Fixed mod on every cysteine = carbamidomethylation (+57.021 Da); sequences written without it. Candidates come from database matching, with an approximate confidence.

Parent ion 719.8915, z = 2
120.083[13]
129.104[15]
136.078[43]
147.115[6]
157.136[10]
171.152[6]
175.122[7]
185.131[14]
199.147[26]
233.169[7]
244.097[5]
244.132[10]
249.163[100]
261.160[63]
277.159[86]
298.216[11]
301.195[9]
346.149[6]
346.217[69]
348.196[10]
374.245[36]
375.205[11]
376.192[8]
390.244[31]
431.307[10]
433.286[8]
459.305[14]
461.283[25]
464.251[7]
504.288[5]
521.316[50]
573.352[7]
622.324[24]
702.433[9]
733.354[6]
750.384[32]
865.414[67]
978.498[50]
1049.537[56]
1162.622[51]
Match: YILAIDQGTTSTR
P(correct): 50%
Competing matches: YILALDQGTTSTR (50%)
Leucine and isoleucine cannot be told apart here.
Observed mass: 1437.768 Da
Ion assignments (first sequence): 136.078: immonium Y; 157.136: int(LA-CO); 175.122: y1; 185.131: int(LA); 244.097: int(DQ); 249.163: a2; 277.159: b2; 298.216: int(ILA); 390.244: b3; 433.286: a4; 461.283: b4; 464.251: y4; 622.324: y6; 733.354: y7-NH3; 750.384: y7; 865.414: y8; 978.498: y9; 1049.537: y10; 1162.622: y11

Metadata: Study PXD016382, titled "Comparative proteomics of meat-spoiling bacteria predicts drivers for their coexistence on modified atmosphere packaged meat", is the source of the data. Recorded for this sample: material: bacterial cells; medium: meat simulation medium; time: exponential growth phase. Digested with trypsin. Precursors were fragmented using HCD; instrument: Q Exactive HF-X.